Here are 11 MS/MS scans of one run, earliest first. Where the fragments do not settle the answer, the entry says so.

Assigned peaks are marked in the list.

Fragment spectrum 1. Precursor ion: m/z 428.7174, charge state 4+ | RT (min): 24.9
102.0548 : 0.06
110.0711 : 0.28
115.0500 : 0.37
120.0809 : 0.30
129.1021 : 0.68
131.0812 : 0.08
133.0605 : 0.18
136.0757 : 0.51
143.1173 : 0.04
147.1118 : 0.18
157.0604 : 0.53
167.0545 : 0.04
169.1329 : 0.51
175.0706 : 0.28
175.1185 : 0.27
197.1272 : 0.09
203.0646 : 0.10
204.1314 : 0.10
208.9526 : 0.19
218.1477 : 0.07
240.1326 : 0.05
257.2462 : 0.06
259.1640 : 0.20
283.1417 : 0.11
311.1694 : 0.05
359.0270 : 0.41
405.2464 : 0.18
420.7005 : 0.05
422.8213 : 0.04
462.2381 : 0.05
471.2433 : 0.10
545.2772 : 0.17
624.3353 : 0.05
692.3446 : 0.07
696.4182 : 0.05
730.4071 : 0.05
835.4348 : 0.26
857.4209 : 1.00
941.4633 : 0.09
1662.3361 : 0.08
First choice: unassigned
Measured neutral mass: 1710.840 Da

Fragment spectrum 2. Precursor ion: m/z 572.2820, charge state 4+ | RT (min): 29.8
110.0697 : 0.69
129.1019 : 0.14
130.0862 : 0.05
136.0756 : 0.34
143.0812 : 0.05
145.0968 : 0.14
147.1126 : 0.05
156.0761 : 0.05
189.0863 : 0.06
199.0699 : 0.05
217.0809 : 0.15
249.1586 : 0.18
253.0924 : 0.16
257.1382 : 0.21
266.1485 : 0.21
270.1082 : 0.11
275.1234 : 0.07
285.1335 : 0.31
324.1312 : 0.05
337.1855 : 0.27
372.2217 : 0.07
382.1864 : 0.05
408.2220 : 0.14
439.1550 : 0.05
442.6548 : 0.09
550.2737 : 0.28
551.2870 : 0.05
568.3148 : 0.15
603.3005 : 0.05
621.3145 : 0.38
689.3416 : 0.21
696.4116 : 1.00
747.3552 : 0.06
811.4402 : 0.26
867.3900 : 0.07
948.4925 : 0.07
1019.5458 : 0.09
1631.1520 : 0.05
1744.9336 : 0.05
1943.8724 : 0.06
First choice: not identified
Measured neutral mass: 2285.099 Da
Part of the spectrum fits: HFPPAAATDTAADAHDPARPGAK, 4+, precursor 572.03. Ions: y1 147.11, b2 285.13, y4 372.22, b3 382.19, b5 550.27, b6 621.31, y7 696.41, y8 811.44

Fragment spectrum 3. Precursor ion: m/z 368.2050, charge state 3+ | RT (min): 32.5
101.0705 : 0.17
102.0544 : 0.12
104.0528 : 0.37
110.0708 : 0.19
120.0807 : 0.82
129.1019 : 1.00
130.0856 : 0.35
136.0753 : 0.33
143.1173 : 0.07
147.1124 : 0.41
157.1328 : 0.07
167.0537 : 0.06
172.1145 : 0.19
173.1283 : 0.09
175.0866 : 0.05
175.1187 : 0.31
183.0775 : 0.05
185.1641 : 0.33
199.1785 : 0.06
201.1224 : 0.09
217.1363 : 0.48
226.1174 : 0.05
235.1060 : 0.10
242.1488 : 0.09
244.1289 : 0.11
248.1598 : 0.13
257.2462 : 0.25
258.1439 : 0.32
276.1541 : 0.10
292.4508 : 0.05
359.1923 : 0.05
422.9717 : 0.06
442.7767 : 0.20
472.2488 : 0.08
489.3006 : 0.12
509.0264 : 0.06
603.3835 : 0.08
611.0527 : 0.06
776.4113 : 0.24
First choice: not identified
Measured neutral mass: 1101.593 Da

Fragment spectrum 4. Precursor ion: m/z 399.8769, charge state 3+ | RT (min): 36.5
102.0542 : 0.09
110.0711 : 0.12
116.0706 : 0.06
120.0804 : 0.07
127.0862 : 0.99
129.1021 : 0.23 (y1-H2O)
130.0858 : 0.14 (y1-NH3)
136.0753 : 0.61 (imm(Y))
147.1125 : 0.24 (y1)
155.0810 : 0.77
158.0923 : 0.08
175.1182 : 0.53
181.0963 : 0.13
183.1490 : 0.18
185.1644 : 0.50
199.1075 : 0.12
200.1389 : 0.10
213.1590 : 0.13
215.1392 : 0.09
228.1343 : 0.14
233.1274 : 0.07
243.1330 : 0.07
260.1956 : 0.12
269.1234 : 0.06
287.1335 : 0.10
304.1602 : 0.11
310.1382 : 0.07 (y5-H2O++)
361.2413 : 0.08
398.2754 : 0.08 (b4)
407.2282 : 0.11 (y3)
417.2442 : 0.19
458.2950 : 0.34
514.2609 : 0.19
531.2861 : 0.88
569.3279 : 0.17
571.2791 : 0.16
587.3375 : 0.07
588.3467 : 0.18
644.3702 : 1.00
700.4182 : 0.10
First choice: KGLVYDDPYK, 55%
Measured neutral mass: 1196.609 Da

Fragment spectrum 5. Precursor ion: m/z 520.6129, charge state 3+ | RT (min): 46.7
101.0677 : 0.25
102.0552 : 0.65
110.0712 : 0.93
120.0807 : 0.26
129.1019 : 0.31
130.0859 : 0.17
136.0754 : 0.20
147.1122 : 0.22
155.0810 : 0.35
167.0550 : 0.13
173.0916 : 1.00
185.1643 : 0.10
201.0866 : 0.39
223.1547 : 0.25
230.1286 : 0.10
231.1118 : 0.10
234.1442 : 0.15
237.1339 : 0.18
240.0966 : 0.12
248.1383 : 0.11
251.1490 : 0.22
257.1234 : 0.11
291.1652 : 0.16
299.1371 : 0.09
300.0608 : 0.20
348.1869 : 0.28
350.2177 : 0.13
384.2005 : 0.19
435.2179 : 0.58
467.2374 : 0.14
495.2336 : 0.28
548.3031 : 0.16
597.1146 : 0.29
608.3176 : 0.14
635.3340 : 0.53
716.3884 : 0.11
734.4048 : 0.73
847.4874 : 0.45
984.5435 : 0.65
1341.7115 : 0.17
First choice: none found
Measured neutral mass: 1558.817 Da
Part of the spectrum fits: AEQFVHIVSISGGSK, 3+, precursor 520.28. Ions: y1 147.11, b2 201.09, y2 234.14, y3 291.17, y4 348.19, y5 435.22, y6 548.30, y7 635.33, y8 734.40, y9 847.49, y10 984.54

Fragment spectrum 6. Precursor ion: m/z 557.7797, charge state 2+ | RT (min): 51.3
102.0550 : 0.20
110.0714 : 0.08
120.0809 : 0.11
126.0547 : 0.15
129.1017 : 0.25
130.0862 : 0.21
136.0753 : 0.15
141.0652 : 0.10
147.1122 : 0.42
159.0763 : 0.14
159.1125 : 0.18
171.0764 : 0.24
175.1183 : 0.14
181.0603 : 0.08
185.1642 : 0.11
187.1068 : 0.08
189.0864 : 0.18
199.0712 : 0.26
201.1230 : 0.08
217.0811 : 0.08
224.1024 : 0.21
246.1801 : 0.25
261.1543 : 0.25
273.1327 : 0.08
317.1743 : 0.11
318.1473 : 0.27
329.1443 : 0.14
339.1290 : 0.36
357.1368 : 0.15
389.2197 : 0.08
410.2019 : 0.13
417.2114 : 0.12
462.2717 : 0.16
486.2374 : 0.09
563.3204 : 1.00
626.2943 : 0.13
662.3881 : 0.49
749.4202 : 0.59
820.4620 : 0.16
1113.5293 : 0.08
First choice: none found
Measured neutral mass: 1113.545 Da

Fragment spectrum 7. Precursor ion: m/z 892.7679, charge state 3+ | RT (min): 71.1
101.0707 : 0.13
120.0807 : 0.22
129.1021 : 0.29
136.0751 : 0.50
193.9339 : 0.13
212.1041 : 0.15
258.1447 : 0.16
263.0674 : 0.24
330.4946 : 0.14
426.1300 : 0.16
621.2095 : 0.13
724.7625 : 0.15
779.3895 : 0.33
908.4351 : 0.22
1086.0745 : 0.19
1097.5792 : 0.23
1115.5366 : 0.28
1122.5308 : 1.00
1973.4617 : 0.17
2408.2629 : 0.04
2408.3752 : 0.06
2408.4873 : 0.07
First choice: unknown
Measured neutral mass: 2675.282 Da

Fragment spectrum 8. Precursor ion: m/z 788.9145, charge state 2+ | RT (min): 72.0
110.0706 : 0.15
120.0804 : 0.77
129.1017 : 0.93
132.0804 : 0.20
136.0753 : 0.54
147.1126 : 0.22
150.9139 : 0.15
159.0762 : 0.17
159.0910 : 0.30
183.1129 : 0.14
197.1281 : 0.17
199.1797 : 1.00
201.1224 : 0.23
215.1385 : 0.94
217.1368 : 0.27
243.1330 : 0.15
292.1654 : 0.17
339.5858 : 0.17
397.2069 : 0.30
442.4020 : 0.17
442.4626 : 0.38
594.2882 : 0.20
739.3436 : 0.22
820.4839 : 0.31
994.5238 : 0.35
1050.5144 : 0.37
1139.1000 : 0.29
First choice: unidentified
Measured neutral mass: 1575.814 Da

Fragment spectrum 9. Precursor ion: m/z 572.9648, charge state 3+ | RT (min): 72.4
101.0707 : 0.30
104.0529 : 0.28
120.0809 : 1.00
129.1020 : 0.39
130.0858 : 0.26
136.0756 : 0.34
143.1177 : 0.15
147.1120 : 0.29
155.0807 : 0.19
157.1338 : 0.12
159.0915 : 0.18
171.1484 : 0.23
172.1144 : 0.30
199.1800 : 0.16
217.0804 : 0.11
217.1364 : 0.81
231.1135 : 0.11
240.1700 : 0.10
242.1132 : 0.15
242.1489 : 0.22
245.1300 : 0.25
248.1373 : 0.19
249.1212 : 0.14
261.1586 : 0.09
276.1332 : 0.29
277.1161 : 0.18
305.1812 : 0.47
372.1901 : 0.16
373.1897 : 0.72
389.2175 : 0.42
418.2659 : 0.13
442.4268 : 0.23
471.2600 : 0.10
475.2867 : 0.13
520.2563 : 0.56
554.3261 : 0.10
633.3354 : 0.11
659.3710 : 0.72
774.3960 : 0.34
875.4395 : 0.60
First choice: no reliable match
Measured neutral mass: 1715.873 Da

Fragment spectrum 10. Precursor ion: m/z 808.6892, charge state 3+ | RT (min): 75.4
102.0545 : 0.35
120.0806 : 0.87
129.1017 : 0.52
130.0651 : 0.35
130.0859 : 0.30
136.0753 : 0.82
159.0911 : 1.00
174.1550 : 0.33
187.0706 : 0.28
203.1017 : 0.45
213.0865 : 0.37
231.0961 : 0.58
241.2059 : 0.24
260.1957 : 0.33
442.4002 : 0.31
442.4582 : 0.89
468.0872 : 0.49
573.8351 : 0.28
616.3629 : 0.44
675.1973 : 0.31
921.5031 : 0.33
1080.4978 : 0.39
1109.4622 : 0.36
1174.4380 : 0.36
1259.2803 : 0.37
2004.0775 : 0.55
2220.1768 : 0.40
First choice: unknown
Measured neutral mass: 2423.046 Da

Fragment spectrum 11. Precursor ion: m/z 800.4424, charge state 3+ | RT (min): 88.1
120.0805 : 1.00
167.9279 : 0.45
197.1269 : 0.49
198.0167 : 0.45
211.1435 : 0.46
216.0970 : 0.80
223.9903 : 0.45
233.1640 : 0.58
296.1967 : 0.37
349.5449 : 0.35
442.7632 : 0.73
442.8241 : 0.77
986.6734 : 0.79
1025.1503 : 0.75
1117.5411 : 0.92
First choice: no reliable match
Measured neutral mass: 2398.305 Da

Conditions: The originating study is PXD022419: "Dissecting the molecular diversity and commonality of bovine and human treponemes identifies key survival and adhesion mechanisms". Digestion: trypsin. Acquisition was done on Q Exactive.